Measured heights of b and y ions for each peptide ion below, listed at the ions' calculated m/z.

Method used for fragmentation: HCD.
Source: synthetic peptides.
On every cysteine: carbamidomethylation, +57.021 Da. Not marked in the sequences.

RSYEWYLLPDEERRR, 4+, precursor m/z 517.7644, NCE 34
    175.119; 24 (y1+)
    244.140; 2 (b2+)
    244.164; 4 (y3++)
    308.686; 4 (y4++)
    319.834; 11 (y7+++)
    331.220; 2 (y2+)
    357.528; 1 (y8+++)
    361.666; 4 (b5++)
    373.207; 23 (y5++)
    407.204; 10 (b3+)
    430.720; 5 (y6++)
    443.198; 1 (b6++)
    479.247; 100 (y7++)
    487.321; 2 (y3+)
    535.789; 51 (y8++)
    536.246; 51 (b4+)
    592.331; 74 (y9++)
    673.862; 24 (y10++)
    722.326; 42 (b5+)
    766.902; 2 (y11++)
    885.389; 23 (b6+)
    998.473; 11 (b7+)

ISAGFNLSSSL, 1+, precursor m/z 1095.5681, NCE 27
    201.123; 5 (b2+)
    219.134; 5 (y2+)
    272.160; 1 (b3+)
    306.166; 4 (y3+)
    329.182; 6 (b4+)
    393.198; 10 (y4+)
    476.250; 16 (b5+)
    506.282; 8 (y5+)
    590.293; 100 (b6+)
    620.325; 23 (y6+)
    703.377; 84 (b7+)
    767.393; 5 (y7+)
    790.409; 28 (b8+)
    824.415; 12 (y8+)
    877.441; 16 (b9+)
    895.452; 21 (y9+)
    964.473; 13 (b10+)
    982.484; 11 (y10+)

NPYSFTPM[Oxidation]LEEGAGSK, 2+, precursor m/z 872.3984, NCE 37
    147.113; 19 (y1+)
    212.103; 67 (b2+)
    234.145; 17 (y2+)
    291.166; 40 (y3+)
    362.203; 23 (y4+)
    375.166; 83 (b3+)
    419.225; 100 (y5+)
    462.198; 19 (b4+)
    469.218; 4 (y9++)
    517.745; 23 (y10++)
    548.267; 81 (y6+)
    568.269; 4 (y11++)
    677.310; 48 (y7+)
    710.314; 8 (b6+)
    790.394; 44 (y8+)
    807.367; 2 (b7+)
    937.430; 10 (y9+)
    1034.482; 65 (y10+)
    1135.530; 13 (y11+)
    1282.598; 4 (y12+)
    1369.630; 8 (y13+)

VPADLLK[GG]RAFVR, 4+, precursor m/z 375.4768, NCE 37
    175.119; 100 (y1+)
    274.187; 10 (y2+)
    324.701; 16 (y5++)
    383.193; 11 (b4+)
    421.256; 14 (y3+)
    445.770; 19 (y6++)
    492.293; 36 (y4+)
    502.312; 19 (y7++)
    558.854; 87 (y8++)
    616.367; 54 (y9++)
    651.886; 66 (y10++)

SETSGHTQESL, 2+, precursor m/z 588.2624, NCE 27
    132.102; 31 (y1+)
    217.082; 100 (b2+)
    219.134; 78 (y2+)
    300.125; 4 (b6++)
    318.130; 16 (b3+)
    348.177; 5 (y3+)
    414.678; 12 (b8++)
    479.199; 19 (b9++)
    480.225; 11 (y9++)
    522.715; 17 (b10++)
    577.283; 3 (y5+)
    599.242; 8 (b6+)
    700.290; 9 (b7+)
    714.342; 3 (y6+)
    771.363; 15 (y7+)
    828.348; 42 (b8+)
    858.395; 30 (y8+)
    957.391; 78 (b9+)
    959.443; 100 (y9+)
    1044.423; 31 (b10+)

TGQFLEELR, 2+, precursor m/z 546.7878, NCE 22
    159.076; 13 (b2+)
    175.119; 8 (y1+)
    287.135; 45 (b3+)
    288.203; 12 (y2+)
    330.190; 2 (y5++)
    417.246; 15 (y3+)
    434.203; 19 (b4+)
    467.753; 35 (y7++)
    496.264; 5 (y8++)
    546.288; 44 (y4+)
    547.287; 100 (b5+)
    659.372; 35 (y5+)
    676.330; 3 (b6+)
    805.373; 2 (b7+)
    806.441; 47 (y6+)
    918.457; 2 (b8+)
    934.499; 4 (y7+)
    991.521; 3 (y8+)

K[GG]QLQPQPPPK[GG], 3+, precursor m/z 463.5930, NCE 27
    242.648; 2 (b3++)
    261.156; 7 (y1+)
    276.661; 14 (y4++)
    306.677; 4 (b4++)
    355.203; 8 (b5++)
    358.208; 36 (y2+)
    371.204; 10 (b2+)
    389.216; 3 (y6++)
    419.233; 7 (b6++)
    455.261; 54 (y3+)
    467.759; 2 (b7++)
    484.288; 13 (b3+)
    552.314; 100 (y4+)
    612.346; 85 (b4+)
    709.399; 10 (b5+)
    777.425; 2 (y6+)
    837.458; 16 (b6+)

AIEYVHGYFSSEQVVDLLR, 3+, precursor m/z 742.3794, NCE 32
    175.119; 17 (y1+)
    185.128; 23 (b2+)
    288.203; 8 (y2+)
    314.171; 13 (b3+)
    401.287; 38 (y3+)
    477.234; 5 (b4+)
    516.314; 43 (y4+)
    615.382; 100 (y5+)
    713.362; 10 (b6+)
    714.451; 63 (y6+)
    770.383; 8 (b7+)
    825.418; 21 (y14++)
    842.509; 42 (y7+)
    933.446; 19 (b8+)
    971.552; 17 (y8+)
    1021.005; 14 (y17++)
    1058.584; 10 (y9+)
    1080.515; 20 (b9+)
    1145.616; 13 (y10+)
    1167.547; 8 (b10+)
    1292.684; 6 (y11+)
    1383.622; 9 (b12+)
    1511.680; 11 (b13+)
    1512.769; 12 (y13+)